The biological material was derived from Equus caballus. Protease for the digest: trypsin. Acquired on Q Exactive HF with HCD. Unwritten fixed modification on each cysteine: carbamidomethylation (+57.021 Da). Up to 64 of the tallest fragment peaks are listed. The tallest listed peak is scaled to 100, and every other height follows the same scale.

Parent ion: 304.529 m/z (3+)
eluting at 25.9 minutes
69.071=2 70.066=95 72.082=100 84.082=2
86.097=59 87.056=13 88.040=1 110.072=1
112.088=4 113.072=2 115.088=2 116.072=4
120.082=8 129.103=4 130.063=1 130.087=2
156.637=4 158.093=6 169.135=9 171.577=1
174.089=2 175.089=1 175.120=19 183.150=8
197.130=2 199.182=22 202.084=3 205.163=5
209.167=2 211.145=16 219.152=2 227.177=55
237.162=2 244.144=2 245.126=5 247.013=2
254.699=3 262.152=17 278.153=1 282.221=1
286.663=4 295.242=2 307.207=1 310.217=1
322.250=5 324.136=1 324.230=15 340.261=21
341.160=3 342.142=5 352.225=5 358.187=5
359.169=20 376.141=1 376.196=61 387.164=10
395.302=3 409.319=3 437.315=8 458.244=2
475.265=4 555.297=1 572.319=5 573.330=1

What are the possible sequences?
IIIPVNSR [99%]

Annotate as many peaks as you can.
- 175.120: y1
- 262.152: y2
- 376.196: y3
- 475.265: y4
- 572.319: y5
- 286.663: y5(2+)
- 227.177: b2
- 340.261: b3
- 437.315: b4
- 158.093: y1-NH3
- 244.144: y2-H2O
- 245.126: y2-NH3
- 358.187: y3-H2O
- 359.169: y3-NH3
- 555.297: y5-NH3
- 278.153: y5-NH3(2+)
- 209.167: b2-H2O
- 322.250: b3-H2O
- 199.182: a2
- 409.319: a4
- 169.135: PV-CO internal
- 174.089: NS-CO internal
- 183.150: IP-CO internal
- 197.130: PV internal
- 202.084: NS internal
- 211.145: IP internal
- 324.230: IIP internal
- 70.066: imm. P
- 72.082: imm. V
- 86.097: imm. L/I
- 87.056: imm. N
- 112.088: imm. R-NH3

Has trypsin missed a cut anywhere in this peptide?
Missed cleavages: none.

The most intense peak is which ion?
m/z: 72.082 | Ion: imm. V | Description: the immonium ion of valine

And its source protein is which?
Joining chain of multimeric IgA and IgM (A0A9L0RV55), residues 256 to 263 (shared; other genes: 8).